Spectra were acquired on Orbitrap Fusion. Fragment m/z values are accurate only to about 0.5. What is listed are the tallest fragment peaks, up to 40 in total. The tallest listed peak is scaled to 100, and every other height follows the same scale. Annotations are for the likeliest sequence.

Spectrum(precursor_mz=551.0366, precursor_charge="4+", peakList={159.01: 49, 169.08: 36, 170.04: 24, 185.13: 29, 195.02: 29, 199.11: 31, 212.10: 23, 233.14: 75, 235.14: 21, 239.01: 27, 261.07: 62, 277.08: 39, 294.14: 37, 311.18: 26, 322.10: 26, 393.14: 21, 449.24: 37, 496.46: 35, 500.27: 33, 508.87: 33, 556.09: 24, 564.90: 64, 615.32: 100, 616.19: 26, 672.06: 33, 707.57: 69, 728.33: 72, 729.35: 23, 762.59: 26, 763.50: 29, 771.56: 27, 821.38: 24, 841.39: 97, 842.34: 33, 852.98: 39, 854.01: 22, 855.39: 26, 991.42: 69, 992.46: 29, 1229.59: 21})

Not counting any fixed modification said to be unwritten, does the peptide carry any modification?
Yes, record a heavy SILAC label on R17 and a heavy SILAC label on K18.

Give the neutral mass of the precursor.
The value is 2200.117 Da, the product of (m/z − 1.00728) and 4.

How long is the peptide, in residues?
The peptide is 18 residues long.

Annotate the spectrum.
449.24 is y3 +QR(+10.01)K(+8.01), 821.38 is y6 +NEE, 991.42 is y8 +GL, 496.46 is y8^2, 564.90 is y9^2 +H, 1229.59 is y10 +T, 615.32 is y10^2, 672.06 is y11^2 +L, 771.56 is y13^2 +QA, 852.98 is y14^2 +Y, 212.10 is b2 +NP, 311.18 is b3 +V, 762.59 is y13-18^2, 195.02 is b2-17, 294.14 is b3-17, 841.39 is b7-18, 556.09 is y9-18^2 or y9-17^2, 707.57 is y12^2 or y5, 159.01 is W immonium, 842.34 is b7-18 13C, 992.46 is y8 13C

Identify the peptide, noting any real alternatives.
NPVWYQALTHGLNEEQR(+10.01)K(+8.01) [0.99]

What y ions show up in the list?
y3, y6, y8, y9, y10, y11, y13 and y14.

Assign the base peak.
The m/z 615.32 peak is y10^2, meaning the last 10 residues (THGLNEEQRK), charge 2+.